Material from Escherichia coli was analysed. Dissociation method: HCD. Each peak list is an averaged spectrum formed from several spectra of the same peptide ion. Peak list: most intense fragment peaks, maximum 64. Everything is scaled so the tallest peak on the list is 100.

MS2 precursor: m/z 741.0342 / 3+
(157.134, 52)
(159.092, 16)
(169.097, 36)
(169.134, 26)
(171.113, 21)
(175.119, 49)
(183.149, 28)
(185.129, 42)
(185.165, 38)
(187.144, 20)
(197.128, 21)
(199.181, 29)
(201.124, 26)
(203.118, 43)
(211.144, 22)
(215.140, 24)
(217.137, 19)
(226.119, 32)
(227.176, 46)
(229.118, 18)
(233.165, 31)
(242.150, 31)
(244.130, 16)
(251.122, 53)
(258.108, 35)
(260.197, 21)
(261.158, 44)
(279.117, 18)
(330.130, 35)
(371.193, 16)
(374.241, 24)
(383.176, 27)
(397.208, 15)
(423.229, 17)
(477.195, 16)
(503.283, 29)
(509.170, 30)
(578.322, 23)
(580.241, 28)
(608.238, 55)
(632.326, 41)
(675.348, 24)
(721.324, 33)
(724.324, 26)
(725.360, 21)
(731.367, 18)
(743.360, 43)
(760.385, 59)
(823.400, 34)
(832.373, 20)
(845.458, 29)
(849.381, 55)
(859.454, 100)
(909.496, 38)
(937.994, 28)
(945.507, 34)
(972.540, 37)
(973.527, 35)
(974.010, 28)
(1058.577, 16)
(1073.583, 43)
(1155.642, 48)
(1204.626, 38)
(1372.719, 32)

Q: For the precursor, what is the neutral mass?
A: M = (m/z − 1.00728) × 3 = 2220.081 Da.

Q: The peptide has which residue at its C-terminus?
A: That is lysine (K).

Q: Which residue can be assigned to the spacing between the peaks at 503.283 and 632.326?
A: The distance between the peaks is 129.043, which fits the residue mass of glutamate (E), 129.043.

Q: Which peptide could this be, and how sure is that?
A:
1. FMDDVIQPAMTLVQEELNK	very high

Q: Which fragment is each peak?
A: 244.130 (y2-NH3+) | 251.122 (a2+) | 261.158 (y2+) | 279.117 (b2+) | 330.130 (DDV internal) | 374.241 (y3+) | 503.283 (y4+) | 509.170 (b4+) | 580.241 (a5+) | 608.238 (b5+) | 632.326 (y5+) | 721.324 (b6+) | 743.360 (y6-NH3+) | 760.385 (y6+) | 849.381 (b7+) | 859.454 (y7+) | 972.540 (y8+) | 973.527 (y8+ isotope) | 1073.583 (y9+) | 1204.626 (y10+) | 1372.719 (y12+)